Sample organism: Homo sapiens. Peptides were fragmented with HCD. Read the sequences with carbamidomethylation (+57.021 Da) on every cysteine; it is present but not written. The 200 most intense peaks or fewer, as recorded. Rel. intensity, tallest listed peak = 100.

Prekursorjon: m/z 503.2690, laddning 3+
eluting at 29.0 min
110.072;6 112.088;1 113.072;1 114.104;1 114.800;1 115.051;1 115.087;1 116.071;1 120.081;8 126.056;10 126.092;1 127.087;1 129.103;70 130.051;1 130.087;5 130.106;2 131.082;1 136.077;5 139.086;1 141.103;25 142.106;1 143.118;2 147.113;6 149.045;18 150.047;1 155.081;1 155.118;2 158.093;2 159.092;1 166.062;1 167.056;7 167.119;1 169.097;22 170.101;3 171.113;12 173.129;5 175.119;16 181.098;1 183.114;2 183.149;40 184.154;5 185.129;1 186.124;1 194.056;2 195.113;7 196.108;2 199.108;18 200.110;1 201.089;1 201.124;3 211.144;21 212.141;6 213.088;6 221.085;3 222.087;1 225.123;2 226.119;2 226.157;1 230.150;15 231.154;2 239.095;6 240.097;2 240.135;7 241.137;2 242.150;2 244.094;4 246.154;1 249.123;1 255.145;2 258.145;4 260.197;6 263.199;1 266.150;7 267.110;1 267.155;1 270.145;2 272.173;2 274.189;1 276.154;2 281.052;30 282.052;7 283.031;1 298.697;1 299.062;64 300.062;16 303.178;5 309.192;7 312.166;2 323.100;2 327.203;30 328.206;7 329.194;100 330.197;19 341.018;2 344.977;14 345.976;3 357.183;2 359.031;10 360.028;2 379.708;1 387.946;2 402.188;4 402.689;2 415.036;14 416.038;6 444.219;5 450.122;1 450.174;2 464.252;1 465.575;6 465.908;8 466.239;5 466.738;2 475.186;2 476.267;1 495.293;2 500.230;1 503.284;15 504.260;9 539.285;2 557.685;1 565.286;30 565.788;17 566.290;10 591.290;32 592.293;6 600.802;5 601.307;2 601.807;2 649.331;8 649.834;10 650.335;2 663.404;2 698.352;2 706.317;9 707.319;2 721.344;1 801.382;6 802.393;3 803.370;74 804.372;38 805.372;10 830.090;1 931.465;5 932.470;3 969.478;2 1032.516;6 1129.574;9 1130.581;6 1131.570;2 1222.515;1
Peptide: IPPAPTKPDFDGPR, probability 99%
Mods: none
Elemental formula: C69H106N18O20
Calculated monoisotopic mass: 1506.7831 Da
Precursor error: +1.4 ppm
Share of listed intensity explained: 51%
Species: Homo sapiens
Order taken from the database: none
Fragment ions: Imm-R-17 at 112.088, Imm-F at 120.081, y1-17 at 158.093, y1 at 175.119, a2 at 183.149, a2 iso1 at 184.154, b2 at 211.144, y2-17 at 255.145, internal PPA at 266.150, internal PPA iso1 at 267.155, internal APT at 270.145, y2 at 272.173, internal PTK-18 at 309.192, y3-17 at 312.166, internal PTK at 327.203, internal PTK iso1 at 328.206, y3 at 329.194, y3 iso1 at 330.197, y7^2+ at 402.188, y7^2+ iso1 at 402.689, y4 at 444.219, internal PPAPT at 464.252, y13^3+ at 465.575, y13^3+ iso1 at 465.908, y13^3+ iso2 at 466.239, internal PDFD at 475.186, internal PAPTK at 495.293, internal PTKPD at 539.285, y10^2+ at 565.286, y10^2+ iso1 at 565.788, y10^2+ iso2 at 566.290, y5 at 591.290, y5 iso1 at 592.293, y11^2+ at 600.802, y11^2+ iso1 at 601.307, y11^2+ iso2 at 601.807, y12^2+ at 649.331, y12^2+ iso1 at 649.834, y12^2+ iso2 at 650.335, y6 at 706.317, y6 iso1 at 707.319, y7 at 803.370, y7 iso1 at 804.372, y7 iso2 at 805.372, y8 at 931.465, y8 iso1 at 932.470, y9 at 1032.516, y10 at 1129.574, y10 iso1 at 1130.581